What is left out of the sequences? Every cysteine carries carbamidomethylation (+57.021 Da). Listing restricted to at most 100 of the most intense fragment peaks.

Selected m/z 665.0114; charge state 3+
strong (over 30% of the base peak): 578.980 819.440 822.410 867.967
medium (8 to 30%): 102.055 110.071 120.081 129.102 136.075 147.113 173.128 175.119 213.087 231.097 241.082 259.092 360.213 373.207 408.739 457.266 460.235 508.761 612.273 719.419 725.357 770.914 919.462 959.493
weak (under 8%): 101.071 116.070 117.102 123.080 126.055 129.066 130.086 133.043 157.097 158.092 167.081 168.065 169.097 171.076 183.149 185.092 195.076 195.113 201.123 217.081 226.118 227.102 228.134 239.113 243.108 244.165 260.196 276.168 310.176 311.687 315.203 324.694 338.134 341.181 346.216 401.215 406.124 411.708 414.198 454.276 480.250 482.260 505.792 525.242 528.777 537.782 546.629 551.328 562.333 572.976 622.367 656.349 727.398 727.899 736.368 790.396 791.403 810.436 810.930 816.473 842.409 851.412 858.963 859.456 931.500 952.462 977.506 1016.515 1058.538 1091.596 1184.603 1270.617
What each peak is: none
Assignment: unknown
Precursor neutral mass: 1992.012 Da

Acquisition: Species of origin: Mus musculus. Sample details: material: blood plasma. Proteins were digested with trypsin. The fragmentation method was HCD.